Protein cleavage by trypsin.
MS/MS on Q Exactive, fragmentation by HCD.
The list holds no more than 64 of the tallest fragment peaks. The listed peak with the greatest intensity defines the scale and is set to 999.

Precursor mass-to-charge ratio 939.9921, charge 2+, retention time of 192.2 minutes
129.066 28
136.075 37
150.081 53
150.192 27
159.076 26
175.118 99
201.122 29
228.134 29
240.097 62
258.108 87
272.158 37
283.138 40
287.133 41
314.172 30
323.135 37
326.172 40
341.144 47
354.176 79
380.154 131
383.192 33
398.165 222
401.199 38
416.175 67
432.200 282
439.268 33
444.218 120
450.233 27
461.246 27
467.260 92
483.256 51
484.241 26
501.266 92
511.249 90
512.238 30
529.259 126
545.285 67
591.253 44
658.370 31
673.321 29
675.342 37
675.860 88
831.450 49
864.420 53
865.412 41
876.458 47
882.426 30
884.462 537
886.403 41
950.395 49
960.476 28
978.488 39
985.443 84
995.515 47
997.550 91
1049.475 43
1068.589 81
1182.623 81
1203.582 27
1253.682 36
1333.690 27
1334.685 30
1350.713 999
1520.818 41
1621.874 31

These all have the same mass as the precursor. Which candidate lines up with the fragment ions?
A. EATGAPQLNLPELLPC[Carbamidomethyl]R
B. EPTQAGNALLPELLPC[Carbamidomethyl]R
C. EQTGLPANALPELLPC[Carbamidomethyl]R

C, sequence EQTGLPANALPELLPC[Carbamidomethyl]R. b and y ions matched to peaks: 10 for A, 9 for B and 18 for C.

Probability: 0.99
Assignments: 1350.713 y12, 884.462 y7, 432.200 y3, 398.165 b4-H2O, 529.259 b5, 175.118 y1, 467.260 PANAL internal, 501.266 a5, 997.550 y8, 511.249 b5-H2O, 675.860 y12++, 258.108 b2, 1182.623 y10, 1068.589 y9, 354.176 PANA internal, 545.285 y4, 416.175 b4, 240.097 b2-H2O, 864.420 b9-H2O, 341.144 b3-H2O, 995.515 b10, 287.133 QTG internal, 1520.818 y14, 283.138 PAN internal, 978.488 b10-NH3, 272.158 TGL internal, 1621.874 y15, 658.370 y5, 512.238 b5-NH3, 1334.685 b13, 882.426 b9, 1333.690 y12-NH3, 1203.582 b12-H2O, 159.076 TG internal